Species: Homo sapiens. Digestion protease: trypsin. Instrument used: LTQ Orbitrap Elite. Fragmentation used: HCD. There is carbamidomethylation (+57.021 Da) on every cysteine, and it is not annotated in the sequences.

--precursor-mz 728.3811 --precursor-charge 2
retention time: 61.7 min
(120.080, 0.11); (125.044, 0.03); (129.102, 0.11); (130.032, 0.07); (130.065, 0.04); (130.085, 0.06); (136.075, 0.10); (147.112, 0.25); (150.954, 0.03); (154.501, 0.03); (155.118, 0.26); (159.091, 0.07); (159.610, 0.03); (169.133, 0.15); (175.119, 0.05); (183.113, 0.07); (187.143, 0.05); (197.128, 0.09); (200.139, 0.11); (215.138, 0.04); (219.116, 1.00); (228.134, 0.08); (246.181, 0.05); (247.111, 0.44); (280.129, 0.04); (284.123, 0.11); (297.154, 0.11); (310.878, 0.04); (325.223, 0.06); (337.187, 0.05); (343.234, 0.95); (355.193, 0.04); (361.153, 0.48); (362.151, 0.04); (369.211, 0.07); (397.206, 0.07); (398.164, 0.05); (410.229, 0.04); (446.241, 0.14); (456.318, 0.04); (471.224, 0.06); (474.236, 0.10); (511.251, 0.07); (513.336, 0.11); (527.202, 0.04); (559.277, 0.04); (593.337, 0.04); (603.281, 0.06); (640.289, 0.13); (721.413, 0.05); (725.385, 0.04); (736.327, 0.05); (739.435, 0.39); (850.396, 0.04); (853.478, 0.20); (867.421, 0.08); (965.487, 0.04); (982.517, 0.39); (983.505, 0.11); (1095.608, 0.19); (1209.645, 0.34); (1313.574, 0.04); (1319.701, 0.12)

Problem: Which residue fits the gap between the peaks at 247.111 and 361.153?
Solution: Observed difference: 114.042. Matching residue: asparagine (N). Residue mass: 114.043.

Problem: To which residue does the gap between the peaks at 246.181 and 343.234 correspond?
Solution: Gap of 97.053 observed, consistent with residue mass 97.053 for proline (P).

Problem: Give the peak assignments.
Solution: a2 at 219.116 | y3 at 343.234 | b3 at 361.153 | b2 at 247.111 | y7 at 739.435 | y9 at 982.517 | y11 at 1209.645 | y1 at 147.112 | y8 at 853.478 | y10 at 1095.608 | internal-PV-CO at 169.133 | a4 at 446.241 | y1-H2O at 129.102 | b3-CH4SO at 297.154 | internal-PEG at 284.123 | internal-NI-CO at 200.139 | y5 at 513.336 | b4 at 474.236 | internal-PV at 197.128 | internal-NI at 228.134 | b2-CH4SO at 183.113 | internal-PEGI at 397.206 | y3-H2O at 325.223 | b5 at 603.281 | y1-NH3 at 130.085 | y2 at 246.181 | internal-NPEG at 398.164 | y4 at 456.318 | y9-NH3 at 965.487

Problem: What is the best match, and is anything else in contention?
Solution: {"M(ox)VNIENPEGIPVK": 0.99}

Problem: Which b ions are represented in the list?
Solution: b2, b3, b4 and b5.